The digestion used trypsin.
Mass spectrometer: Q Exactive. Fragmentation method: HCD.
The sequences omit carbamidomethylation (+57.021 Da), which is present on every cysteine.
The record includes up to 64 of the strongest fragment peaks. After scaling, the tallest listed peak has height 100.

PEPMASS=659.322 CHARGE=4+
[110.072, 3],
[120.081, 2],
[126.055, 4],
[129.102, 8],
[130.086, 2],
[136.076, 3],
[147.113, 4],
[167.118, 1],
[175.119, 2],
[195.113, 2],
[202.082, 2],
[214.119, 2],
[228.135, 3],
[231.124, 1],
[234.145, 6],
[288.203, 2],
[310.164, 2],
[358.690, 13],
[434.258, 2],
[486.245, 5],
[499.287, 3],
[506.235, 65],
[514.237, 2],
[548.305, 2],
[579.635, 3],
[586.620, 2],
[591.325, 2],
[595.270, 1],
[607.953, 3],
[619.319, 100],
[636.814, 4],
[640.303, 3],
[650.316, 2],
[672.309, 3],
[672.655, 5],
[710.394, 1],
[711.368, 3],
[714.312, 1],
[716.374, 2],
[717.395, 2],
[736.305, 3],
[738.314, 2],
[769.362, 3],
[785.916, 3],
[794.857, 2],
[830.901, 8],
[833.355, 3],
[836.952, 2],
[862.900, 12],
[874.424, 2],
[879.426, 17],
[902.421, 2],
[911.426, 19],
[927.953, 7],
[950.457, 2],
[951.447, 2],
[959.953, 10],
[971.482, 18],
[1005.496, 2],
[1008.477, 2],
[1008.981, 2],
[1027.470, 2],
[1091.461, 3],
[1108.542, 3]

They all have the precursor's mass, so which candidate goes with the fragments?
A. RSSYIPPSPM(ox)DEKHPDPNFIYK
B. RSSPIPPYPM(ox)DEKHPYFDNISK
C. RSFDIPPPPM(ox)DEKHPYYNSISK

C, which is RSFDIPPPPM(ox)DEKHPYYNSISK.

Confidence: firm
Fragment matches: {"110.072": "immonium H", "120.081": "immonium F", "129.102": "y1-H2O", "130.086": "y1-NH3", "136.076": "immonium Y", "147.113": "y1", "167.118": "internal PP-CO", "195.113": "internal PP", "202.082": "internal NS", "234.145": "y2", "310.164": "b5++", "358.690": "b6++", "434.258": "y4", "486.245": "y8++", "506.235": "b4", "548.305": "y5", "591.325": "a5", "607.953": "y15+++", "619.319": "b5", "640.303": "y16+++", "672.655": "y17+++", "711.368": "y6", "714.312": "internal PPM(ox)DEK", "716.374": "b6", "830.901": "y14-CH4SO++", "862.900": "y14++", "874.424": "y7", "879.426": "y15-CH4SO++", "902.421": "y15-H2O++", "911.426": "y15++", "927.953": "y16-CH4SO++", "951.447": "y16-NH3++", "959.953": "y16++", "971.482": "y8", "1008.477": "y17++", "1008.981": "y17++ M+1", "1108.542": "y9"}